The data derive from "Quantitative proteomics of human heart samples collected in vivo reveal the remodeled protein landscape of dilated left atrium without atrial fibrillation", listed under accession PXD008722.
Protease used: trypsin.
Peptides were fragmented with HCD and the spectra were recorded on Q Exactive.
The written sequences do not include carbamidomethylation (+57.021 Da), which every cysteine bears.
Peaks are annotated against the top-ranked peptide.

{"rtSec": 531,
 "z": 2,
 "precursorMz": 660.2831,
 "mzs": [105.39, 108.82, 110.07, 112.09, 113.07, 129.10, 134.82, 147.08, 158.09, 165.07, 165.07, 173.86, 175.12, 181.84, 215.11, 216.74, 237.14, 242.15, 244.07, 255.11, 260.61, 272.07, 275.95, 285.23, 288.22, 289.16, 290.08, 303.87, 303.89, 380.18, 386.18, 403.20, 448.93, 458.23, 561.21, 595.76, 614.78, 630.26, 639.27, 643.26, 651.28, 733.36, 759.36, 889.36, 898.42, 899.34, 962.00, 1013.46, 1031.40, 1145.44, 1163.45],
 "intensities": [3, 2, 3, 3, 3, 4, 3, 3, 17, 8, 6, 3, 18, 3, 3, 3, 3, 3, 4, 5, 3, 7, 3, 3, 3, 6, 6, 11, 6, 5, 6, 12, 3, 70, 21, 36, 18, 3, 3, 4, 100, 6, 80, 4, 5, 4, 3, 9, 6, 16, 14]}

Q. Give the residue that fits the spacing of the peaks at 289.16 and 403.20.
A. They sit 114.04 apart, and that matches asparagine (N) (residue mass 114.04).

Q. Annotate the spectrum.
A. 175.12 is y1 +R; 289.16 is y3 +GG; 403.20 is y4 +N; 759.36 is y7 +PCV; 380.18 is y7^2+; 458.23 is y8^2+ +R; 595.76 is y10^2+ +CD; 290.08 is b2 +EC; 561.21 is b4 +DR; 1031.40 is b8; 1145.44 is b10 +GG; 158.09 is y1-NH3; 215.11 is y2-NH3; 386.18 is y4-NH3; 1013.46 is y9-NH3; 272.07 is b2-H2O; 651.28 is precursor-H2O^2+; 112.09 is imm. R-NH3

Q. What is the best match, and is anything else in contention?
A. ECDRPCVNGGR
Conf.: 0.99